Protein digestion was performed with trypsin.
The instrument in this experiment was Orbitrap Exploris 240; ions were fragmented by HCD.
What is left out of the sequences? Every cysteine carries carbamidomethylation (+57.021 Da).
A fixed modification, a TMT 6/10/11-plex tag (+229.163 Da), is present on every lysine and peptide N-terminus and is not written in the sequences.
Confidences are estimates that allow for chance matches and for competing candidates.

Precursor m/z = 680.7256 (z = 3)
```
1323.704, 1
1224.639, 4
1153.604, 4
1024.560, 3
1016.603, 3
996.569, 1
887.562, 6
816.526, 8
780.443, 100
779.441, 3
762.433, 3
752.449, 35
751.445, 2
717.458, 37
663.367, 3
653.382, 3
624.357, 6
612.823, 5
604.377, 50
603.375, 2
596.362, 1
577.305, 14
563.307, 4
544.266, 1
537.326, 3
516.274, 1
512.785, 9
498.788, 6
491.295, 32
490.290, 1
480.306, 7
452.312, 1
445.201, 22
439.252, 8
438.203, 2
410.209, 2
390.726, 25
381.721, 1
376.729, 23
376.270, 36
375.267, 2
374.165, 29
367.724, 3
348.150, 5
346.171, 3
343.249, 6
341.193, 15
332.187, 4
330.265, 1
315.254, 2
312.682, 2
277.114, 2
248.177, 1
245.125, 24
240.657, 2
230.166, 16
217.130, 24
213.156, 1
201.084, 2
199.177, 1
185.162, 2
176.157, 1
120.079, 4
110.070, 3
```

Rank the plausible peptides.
{"LHGSGVPFEAVILDK": "99%"}

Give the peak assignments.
{"y1": 376.270, "y2": 491.295, "y3": 604.377, "y4": 717.458, "y5": 816.526, "y6": 887.562, "y7": 1016.603, "b1": 343.249, "b2": 480.306, "b2++": 240.657, "b3": 537.326, "b4": 624.357, "b4++": 312.682, "b5++": 341.193, "b6": 780.443, "b6++": 390.726, "b7++": 439.252, "b8": 1024.560, "b8++": 512.785, "b9": 1153.604, "b9++": 577.305, "b10": 1224.639, "b10++": 612.823, "b11": 1323.704, "b5-H2O": 663.367, "b5-H2O++": 332.187, "b6-H2O": 762.433, "b6-H2O++": 381.721, "a1": 315.254, "a2": 452.312, "a4": 596.362, "a6": 752.449, "a8": 996.569, "VI-CO internal": 185.162, "EA internal": 201.084, "VI internal": 213.156, "PF-CO internal": 217.130, "PF internal": 245.125, "FE internal": 277.114, "FEA internal": 348.150, "PFE internal": 374.165, "PFEA internal": 445.201, "PFEAV internal": 544.266, "immonium H": 110.070, "immonium F": 120.079, "intact tag": 230.166}

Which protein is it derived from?
Calsyntenin-3 (Clstn3, Q99JH7), residues 70 to 84.

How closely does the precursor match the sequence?
The error is -13.3 ppm relative to the theoretical m/z of 680.7346.